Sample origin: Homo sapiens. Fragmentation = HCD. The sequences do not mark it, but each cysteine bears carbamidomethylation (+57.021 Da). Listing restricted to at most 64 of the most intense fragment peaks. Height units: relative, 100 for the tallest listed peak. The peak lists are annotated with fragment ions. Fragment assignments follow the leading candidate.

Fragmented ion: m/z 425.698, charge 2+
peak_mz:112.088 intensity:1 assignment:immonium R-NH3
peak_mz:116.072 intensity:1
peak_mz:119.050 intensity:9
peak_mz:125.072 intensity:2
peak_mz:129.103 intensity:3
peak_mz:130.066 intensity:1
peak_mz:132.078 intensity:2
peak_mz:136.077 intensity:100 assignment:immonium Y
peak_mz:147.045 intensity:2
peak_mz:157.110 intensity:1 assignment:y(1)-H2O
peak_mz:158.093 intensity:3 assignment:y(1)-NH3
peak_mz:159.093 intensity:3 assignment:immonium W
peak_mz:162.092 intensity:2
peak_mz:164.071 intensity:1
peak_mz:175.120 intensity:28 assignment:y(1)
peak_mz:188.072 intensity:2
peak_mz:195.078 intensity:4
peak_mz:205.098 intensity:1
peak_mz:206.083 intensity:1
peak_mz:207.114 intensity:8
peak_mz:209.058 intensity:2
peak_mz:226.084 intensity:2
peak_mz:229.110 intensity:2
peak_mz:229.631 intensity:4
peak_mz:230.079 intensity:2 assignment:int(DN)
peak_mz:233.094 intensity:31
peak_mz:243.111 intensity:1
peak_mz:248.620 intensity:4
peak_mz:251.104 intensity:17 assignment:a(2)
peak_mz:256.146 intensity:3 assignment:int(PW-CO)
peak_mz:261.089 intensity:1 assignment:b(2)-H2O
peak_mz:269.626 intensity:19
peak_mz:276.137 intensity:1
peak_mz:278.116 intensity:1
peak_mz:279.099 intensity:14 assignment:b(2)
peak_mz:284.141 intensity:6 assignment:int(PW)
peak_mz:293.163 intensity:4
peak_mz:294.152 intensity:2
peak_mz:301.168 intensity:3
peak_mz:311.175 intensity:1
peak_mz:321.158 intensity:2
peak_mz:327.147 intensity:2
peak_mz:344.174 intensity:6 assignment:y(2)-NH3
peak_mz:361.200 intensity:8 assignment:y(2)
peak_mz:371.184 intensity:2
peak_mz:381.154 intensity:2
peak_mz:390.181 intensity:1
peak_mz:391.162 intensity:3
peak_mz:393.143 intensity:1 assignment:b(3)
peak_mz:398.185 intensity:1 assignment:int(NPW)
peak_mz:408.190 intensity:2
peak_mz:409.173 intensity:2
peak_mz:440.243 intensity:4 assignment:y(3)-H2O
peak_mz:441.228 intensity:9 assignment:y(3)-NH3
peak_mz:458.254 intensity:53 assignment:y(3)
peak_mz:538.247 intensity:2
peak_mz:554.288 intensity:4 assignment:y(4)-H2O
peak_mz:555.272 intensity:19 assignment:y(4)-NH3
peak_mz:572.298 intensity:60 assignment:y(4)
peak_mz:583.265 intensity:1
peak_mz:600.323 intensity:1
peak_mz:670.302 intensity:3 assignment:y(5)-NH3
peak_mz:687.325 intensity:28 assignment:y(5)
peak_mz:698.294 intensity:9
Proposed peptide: YDNPWR
Estimated confidence: 0.99
Source protein: Leucine-rich repeat-containing protein 15 (LRRC15, Q8TF66) | Organism: Homo sapiens